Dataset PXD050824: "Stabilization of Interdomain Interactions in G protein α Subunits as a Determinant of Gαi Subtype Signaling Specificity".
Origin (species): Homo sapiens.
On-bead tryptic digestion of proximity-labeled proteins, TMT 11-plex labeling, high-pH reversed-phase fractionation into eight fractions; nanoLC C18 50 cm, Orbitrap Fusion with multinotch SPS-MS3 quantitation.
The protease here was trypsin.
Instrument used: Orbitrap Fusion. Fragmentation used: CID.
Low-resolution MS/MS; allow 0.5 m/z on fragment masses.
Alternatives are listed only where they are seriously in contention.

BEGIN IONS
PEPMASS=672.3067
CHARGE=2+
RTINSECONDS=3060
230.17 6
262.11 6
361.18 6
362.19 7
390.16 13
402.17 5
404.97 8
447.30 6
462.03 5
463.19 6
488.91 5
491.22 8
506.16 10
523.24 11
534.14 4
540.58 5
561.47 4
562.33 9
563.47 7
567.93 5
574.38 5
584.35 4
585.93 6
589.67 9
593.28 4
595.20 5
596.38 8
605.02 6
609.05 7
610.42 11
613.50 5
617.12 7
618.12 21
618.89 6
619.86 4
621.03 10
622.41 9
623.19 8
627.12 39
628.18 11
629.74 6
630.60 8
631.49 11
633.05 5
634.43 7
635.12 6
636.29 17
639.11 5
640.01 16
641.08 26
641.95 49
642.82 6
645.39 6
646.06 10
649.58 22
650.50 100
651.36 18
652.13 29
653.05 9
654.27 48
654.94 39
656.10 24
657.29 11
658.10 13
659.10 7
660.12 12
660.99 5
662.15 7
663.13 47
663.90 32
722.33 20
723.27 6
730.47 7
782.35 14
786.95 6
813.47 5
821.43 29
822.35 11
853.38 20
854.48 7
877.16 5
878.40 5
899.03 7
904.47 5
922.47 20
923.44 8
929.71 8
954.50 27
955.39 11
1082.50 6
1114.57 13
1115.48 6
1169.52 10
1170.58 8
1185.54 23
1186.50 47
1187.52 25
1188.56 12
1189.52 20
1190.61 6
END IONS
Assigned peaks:
523.24 y4
622.41 y5
782.35 y6
853.38 y7
954.50 y8
390.16 b1
491.22 b2
562.33 b3
722.33 b4
821.43 b5
922.47 b6
1082.50 b7
1169.52 b8
904.47 b6-H2O
362.19 a1
463.19 a2
663.13 prec-H2O++
723.27 b4 isotope
822.35 b5 isotope
854.48 y7 isotope
923.44 b6 isotope
955.39 y8 isotope
1170.58 b8 isotope
Proposed peptides:
  [TMT6plex]-C[Carbamidomethyl]TAC[Carbamidomethyl]VTC[Carbamidomethyl]SR (99%)
Precursor mass error: -0.5 ppm
Share of listed intensity explained: 24%
Bond coverage: 8 of 8
Protein match: Tumor necrosis factor receptor superfamily member 8 (TNFRSF8, P28908)
Position in protein: 81-89